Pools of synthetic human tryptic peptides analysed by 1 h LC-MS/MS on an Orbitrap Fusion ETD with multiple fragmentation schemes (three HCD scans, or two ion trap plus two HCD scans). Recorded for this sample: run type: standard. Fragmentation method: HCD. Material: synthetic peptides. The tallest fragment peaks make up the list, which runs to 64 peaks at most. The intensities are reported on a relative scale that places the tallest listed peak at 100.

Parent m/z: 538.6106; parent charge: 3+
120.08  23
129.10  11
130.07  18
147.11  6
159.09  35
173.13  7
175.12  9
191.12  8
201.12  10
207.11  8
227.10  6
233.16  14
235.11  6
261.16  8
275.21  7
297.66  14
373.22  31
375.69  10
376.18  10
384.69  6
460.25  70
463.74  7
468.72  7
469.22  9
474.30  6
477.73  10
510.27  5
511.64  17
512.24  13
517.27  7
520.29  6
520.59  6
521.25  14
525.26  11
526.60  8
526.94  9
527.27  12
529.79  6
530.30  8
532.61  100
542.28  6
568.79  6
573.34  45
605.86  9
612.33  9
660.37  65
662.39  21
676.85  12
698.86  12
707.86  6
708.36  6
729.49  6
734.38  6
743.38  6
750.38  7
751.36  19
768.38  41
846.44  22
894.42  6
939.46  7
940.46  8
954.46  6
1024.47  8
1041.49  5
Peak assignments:
175.12: y1 +R
373.22: y3 +PT
460.25: y4 +S
573.34: y5 +L
660.37: y6 +S
846.44: y7 +W
707.86: y11++
743.38: y12++ +A
542.28: b4
768.38: b6 +PE
384.69: b6++
954.46: b7 +W
477.73: b7++
1041.49: b8 +S
521.25: b8++
698.86: y11-H2O++
734.38: y12-H2O++
525.26: b4-NH3
750.38: b6-H2O
751.36: b6-NH3
375.69: b6-H2O++
376.18: b6-NH3++
468.72: b7-H2O++
469.22: b7-NH3++
1024.47: b8-NH3
512.24: b8-H2O++
568.79: b9-H2O++
532.61: precursor-H2O+++
173.13: internal SL-CO
201.12: internal SL
227.10: internal PE
159.09: immonium W
708.36: y11++ iso1
Rank 1: QARWPEWSLSPTR (prob. 99%)
Mods: none | Calculated monoisotopic mass: 1612.8110 Da | Explained intensity: 68% | Backbone bonds with an ion: 9 of 12 | Stretches of unproven order: R3-W4, P5-E6, P11-T12